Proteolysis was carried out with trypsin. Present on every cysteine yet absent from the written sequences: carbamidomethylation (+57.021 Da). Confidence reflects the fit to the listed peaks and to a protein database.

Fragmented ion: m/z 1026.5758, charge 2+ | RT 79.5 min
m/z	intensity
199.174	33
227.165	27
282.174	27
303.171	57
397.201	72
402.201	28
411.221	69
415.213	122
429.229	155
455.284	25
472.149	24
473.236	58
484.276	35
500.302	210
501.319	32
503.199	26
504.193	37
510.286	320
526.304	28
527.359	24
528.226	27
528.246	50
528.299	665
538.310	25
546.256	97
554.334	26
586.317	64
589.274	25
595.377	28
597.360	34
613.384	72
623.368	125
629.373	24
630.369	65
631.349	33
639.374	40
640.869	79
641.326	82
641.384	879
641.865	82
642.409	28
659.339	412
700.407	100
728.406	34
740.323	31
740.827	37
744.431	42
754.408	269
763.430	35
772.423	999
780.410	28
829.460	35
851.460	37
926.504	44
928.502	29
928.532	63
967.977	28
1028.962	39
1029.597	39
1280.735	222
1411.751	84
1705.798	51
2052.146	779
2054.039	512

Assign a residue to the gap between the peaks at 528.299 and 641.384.
The step is 113.085; leucine or isoleucine (L/I) has residue mass 113.084 and matches it.

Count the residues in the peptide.
20 residues in total.

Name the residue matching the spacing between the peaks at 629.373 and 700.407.
Difference 71.034, in line with alanine (A) (residue mass 71.037).

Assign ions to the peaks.
y4 (501.319); y6 (629.373); y7 (700.407); y8 (829.460); y9 (928.532); y13 (1280.735); y13^2 (640.869); y14 (1411.751); b4 (429.229); b5 (528.299); b6 (641.384); b7 (772.423); b9 (926.504); b4-H2O (411.221); b5-H2O (510.286); b6-H2O (623.368); b7-H2O (754.408); b8-H2O (851.460); a7 (744.431); precursor (2052.146)

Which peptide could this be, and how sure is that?
IIDSVLMPGVVVEAGAVVQR - firm, 99%

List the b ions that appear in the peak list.
b4, b5, b6, b7 and b9.